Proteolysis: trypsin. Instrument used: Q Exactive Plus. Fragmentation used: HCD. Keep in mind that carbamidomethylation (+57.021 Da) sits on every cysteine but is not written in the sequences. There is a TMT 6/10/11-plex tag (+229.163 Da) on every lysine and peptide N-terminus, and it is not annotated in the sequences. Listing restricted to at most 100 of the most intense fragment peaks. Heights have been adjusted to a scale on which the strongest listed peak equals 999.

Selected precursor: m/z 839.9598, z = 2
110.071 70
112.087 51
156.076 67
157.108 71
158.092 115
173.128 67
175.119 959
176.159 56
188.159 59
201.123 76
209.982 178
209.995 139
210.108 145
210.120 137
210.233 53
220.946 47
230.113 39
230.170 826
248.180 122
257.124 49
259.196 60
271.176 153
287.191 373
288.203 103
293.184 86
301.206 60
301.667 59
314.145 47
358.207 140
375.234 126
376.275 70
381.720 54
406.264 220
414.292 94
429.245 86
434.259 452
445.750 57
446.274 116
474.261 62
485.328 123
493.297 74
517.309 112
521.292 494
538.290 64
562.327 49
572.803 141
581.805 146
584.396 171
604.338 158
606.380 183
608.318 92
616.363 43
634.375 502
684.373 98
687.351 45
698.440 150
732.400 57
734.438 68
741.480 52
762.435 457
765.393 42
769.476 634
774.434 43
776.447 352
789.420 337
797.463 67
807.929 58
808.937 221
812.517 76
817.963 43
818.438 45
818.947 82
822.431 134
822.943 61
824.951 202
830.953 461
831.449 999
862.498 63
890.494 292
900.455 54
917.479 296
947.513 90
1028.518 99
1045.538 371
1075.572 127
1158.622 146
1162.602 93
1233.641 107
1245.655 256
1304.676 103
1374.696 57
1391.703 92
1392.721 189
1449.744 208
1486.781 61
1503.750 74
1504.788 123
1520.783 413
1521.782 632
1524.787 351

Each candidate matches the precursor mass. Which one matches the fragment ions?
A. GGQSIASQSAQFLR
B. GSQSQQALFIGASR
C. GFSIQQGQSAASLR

Answer C: GFSIQQGQSAASLR.

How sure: secure
Interpreted peaks: 831.449 = p-NH3++, 175.119 = y1+, 230.170 = cleaved tag, 634.375 = b4+, 521.292 = b3+, 830.953 = p-H2O++, 762.435 = b5+, 434.259 = b2+, 287.191 = b1+, 1045.538 = y10+, 789.420 = y8+, 917.479 = y9+, 890.494 = b6+, 1245.655 = y12+, 406.264 = a2+, 1392.721 = y13+, 606.380 = a4+, 604.338 = y6+, 271.176 = y2-NH3+, 1158.622 = y11+, 358.207 = y3-NH3+, 1075.572 = b8+, 375.234 = y3+, 1504.788 = b13+, 446.274 = y4+, 158.092 = y1-NH3+, 517.309 = y5+, 1233.641 = b10+, 1304.676 = b11+, 288.203 = y2+, 1028.518 = y10-NH3+, 1162.602 = b9+, 1391.703 = b12+, 947.513 = b7+, 429.245 = y4-NH3+, 201.123 = internal SI, 493.297 = a3+, 157.108 = y1-H2O+, 734.438 = a5+, 173.128 = internal SI-CO, 862.498 = a6+, 1486.781 = b13-H2O+, 259.196 = a1+, 732.400 = y7+, 1374.696 = b12-NH3+, 900.455 = y9-NH3+, 112.087 = imm R-NH3, 257.124 = internal QQ, 314.145 = internal QQG, 616.363 = b4-H2O+, 230.113 = internal SAA